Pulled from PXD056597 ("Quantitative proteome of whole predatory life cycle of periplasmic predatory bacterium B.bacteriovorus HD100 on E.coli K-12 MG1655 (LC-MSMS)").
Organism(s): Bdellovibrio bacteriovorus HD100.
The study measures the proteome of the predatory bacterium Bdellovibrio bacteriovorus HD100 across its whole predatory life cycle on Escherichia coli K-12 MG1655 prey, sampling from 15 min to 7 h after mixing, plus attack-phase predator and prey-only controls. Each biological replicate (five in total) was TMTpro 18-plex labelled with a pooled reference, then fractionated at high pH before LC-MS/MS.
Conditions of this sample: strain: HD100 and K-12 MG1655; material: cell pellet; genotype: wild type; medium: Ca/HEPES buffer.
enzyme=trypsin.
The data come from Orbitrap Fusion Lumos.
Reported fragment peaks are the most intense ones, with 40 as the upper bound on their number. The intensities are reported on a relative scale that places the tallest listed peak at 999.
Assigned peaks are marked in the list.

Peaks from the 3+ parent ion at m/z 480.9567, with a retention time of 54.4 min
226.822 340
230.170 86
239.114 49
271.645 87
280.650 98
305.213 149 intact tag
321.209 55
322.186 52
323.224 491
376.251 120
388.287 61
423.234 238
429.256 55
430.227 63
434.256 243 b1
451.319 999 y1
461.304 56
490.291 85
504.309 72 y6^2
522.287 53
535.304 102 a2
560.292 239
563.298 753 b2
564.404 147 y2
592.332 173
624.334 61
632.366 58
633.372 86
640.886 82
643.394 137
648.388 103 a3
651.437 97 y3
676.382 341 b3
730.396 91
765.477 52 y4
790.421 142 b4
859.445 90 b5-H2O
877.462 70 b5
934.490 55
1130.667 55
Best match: [TMTpro]-EEINSLK[TMTpro], probable
Molecular formula: C51[13C]14H111N11[15N]4O20
Mass error: +0.1 ppm
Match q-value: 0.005
Protein match: Elongation factor G 1 (fusA1, Q6MJ13)
Order not fixed by the main ion series: none